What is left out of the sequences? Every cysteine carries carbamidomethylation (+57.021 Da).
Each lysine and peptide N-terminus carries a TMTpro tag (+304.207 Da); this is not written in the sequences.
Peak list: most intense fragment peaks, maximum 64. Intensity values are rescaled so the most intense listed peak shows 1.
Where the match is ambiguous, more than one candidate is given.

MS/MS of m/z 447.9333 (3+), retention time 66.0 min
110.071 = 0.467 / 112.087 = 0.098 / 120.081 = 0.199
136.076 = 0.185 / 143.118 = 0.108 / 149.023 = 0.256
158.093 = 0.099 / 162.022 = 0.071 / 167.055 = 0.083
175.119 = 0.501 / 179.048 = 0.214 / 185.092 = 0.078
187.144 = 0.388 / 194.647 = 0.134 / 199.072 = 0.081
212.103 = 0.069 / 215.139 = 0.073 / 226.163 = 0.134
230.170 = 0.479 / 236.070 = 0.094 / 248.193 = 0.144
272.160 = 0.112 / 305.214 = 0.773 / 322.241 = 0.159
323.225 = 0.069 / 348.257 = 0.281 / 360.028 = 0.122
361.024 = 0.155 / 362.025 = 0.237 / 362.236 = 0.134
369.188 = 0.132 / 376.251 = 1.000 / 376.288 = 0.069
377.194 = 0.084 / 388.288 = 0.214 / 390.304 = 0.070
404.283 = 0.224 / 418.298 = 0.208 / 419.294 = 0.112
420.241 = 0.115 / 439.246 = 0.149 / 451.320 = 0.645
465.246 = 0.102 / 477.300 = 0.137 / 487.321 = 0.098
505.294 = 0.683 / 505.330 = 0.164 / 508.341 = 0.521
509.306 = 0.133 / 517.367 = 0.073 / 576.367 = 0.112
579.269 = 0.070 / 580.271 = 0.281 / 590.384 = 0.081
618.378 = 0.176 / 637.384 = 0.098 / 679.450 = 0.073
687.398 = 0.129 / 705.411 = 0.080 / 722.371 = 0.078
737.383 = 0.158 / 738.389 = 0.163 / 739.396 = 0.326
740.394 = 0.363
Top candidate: AELSEGK (very high)
Elemental formula: C46[13C]14H102N10[15N]4O19 | Calculated mass: 1340.7797 Da | Intensity explained: 36% | Species: Homo sapiens | Measured neutral mass: 1340.778 Da | Order taken from the database: none
Peaks accounted for: y1^2+ at 226.16; cleaved tag at 305.21; a1 at 348.26; b1 at 376.25; y1 at 451.32; a2 at 477.30; b2 at 505.29; y2 at 508.34; a3 at 590.38; b3 at 618.38; y3 at 637.38; b4-18 at 687.40; b4 at 705.41

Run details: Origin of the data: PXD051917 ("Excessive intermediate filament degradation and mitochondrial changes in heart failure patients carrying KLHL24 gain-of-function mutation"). The sample material stems from Homo sapiens. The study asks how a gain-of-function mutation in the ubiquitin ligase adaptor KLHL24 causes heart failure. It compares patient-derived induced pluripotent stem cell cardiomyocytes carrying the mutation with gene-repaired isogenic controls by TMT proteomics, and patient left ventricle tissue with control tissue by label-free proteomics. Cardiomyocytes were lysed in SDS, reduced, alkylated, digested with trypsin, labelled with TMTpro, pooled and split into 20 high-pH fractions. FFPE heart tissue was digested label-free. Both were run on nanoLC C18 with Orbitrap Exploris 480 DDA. Proteolytic enzyme: trypsin. Acquisition: HCD on Orbitrap Exploris 480.